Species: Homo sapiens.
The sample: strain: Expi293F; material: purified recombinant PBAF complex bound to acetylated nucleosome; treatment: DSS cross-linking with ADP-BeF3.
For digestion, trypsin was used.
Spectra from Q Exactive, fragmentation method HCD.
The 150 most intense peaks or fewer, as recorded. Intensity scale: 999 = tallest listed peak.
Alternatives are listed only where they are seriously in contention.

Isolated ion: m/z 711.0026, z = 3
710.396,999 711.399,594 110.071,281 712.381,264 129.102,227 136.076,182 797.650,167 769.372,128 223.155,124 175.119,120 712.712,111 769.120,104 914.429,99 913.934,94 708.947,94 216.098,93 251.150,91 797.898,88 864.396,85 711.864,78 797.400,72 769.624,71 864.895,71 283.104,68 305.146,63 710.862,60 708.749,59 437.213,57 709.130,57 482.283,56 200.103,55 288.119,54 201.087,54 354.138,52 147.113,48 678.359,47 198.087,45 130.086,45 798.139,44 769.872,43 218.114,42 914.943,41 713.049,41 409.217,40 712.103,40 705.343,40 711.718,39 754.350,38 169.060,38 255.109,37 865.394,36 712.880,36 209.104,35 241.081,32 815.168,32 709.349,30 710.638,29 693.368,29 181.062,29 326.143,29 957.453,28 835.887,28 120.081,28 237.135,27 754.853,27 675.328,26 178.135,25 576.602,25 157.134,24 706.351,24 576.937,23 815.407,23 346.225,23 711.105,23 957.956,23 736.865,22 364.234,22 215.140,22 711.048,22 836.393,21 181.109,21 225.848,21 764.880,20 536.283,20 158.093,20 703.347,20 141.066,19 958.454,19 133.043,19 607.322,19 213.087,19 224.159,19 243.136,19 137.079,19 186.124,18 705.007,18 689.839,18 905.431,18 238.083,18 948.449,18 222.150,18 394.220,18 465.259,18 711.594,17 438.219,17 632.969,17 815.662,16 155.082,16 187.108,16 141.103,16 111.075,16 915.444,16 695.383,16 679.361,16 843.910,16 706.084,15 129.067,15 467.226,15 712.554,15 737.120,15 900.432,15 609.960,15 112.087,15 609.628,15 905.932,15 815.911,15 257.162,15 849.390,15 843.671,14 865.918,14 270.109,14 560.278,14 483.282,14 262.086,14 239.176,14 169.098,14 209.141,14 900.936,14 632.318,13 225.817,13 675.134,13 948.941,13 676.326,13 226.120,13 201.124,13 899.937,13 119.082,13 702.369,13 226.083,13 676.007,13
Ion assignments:
218.114 y2
305.146 y3
251.150 b2
364.234 b3
607.322 b5
678.359 b6
632.318 b11++
689.839 b12++
754.350 b13++
835.887 b14++
864.396 b15++
913.934 b16++
957.453 b17++
200.103 y2-H2O
201.087 y2-NH3
288.119 y3-NH3
346.225 b3-H2O
905.431 b16-NH3++
948.449 b17-H2O++
223.155 a2
705.007 p-H2O+++
110.071 immonium H
136.076 immonium Y
111.075 immonium H 13C
137.079 immonium Y 13C
224.159 a2 13C
679.361 b6 13C
705.343 p-H2O+++ 13C
754.853 b13++ 13C
836.393 b14++ 13C
864.895 b15++ 13C
865.394 b15++ 13C2
905.932 b16-NH3++ 13C
914.429 b16++ 13C
957.956 b17++ 13C
958.454 b17++ 13C2
Suggested sequence: HIIENAKQDVDDEYGVSQA (confidence 99%)
PTMs: none; Molecular formula: C90H139N25O35; Calculated mass: 2129.9865 Da; Precursor error: -0.3 ppm; Organism: Homo sapiens; Termini: one end was not made by the enzyme